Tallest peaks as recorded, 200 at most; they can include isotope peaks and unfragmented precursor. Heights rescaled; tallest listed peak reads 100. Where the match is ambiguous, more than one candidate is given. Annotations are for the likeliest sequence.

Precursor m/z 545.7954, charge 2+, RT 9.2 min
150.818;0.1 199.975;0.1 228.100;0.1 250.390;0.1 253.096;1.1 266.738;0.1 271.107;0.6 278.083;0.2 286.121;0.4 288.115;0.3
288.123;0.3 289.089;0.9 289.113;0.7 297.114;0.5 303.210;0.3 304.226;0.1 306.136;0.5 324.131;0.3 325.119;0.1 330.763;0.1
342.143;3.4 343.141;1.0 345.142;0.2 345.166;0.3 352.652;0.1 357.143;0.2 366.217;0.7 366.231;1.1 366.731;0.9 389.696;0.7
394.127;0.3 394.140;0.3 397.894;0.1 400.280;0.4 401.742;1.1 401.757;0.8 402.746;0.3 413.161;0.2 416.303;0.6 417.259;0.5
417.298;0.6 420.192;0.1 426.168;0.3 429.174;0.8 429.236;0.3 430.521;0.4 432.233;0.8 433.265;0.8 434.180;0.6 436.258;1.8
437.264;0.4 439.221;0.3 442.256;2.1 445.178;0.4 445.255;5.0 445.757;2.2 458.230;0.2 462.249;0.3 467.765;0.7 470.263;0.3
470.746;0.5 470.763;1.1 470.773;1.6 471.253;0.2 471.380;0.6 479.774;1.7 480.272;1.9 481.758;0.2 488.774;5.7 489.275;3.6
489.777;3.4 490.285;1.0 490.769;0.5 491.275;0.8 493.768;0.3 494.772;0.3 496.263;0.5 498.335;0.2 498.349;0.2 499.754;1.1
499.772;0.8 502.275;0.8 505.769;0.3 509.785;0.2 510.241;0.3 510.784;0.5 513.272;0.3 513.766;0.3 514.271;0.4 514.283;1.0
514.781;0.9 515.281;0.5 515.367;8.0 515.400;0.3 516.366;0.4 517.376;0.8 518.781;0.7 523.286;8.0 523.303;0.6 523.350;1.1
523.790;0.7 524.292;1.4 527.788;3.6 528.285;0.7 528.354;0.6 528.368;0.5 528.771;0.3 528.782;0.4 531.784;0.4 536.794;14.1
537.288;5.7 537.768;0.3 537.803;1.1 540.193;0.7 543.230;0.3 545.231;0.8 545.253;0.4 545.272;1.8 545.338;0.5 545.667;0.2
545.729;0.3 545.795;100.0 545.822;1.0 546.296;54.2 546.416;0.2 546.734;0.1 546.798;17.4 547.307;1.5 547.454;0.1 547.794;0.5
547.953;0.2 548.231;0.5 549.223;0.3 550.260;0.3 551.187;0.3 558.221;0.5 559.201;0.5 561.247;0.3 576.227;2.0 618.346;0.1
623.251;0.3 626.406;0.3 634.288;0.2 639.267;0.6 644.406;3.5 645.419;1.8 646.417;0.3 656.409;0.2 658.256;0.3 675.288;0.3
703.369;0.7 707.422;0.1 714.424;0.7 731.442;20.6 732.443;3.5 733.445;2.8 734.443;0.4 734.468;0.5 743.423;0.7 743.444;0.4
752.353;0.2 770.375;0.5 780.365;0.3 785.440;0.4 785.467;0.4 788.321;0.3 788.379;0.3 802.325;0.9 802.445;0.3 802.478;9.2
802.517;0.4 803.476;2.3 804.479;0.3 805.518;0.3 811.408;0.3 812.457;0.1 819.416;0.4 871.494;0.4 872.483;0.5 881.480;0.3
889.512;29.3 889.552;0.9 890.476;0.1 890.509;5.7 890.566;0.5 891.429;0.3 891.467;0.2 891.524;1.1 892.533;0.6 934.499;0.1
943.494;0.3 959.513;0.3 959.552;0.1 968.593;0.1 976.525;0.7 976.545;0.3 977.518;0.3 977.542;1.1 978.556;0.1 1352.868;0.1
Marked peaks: prec^2 at 545.795 | prec^2 isotope at 546.296 | y8 at 889.512 | y6 at 731.442 | prec^2 2nd isotope at 546.798 | prec-H2O^2 at 536.794 | y7 at 802.478 | y4 at 515.367 | prec-NH3^2 at 537.288 | y8 isotope at 890.509 | y9^2 at 488.774 | y8^2 at 445.255 | y9^2 isotope at 489.275 | y6 isotope at 732.443 | y5 at 644.406 | b4-H2O at 342.143 | y9^2 2nd isotope at 489.777 | y6 2nd isotope at 733.445 | y7 isotope at 803.476 | y8^2 isotope at 445.757 | b6 at 576.227 | y9-H2O^2 isotope at 480.272 | y8-H2O^2 at 436.258 | y9-H2O^2 at 479.774 | y7^2 at 401.742 | b5-H2O at 429.174 | y6-NH3 at 714.424 | b3 at 289.113 | b3-H2O at 271.107 | y3 at 416.303 | a6 at 548.231 | b6-H2O at 558.221 | y8-NH3 at 872.483 | b8-H2O at 770.375 | y4 isotope at 516.366 | y6 3rd isotope at 734.443 | y7-NH3 at 785.440 | y8-H2O at 871.494 | b8 at 788.379 | y2 at 303.210 | y7 2nd isotope at 804.479 | SEVL internal at 429.236 | b7 at 675.288 | y5-H2O at 626.406 | y9-NH3 at 959.513 | y9 at 976.545 | y4-NH3 at 498.335
Proposed peptide: [Carbamidomethyl]-GSSASEVLKR
Assignment confidence: likely, 80%
Neutral mass: 1089.576 Da

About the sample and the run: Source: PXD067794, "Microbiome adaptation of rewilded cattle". Sample organism: Bos taurus. Recorded for this sample: material: feces; setting: rewilded free-ranging herd, forest and coastal foraging; extract: microbial cell protein, in-gel tryptic digest. Enzyme used for proteolysis: trypsin. Data acquired on timsTOF Pro.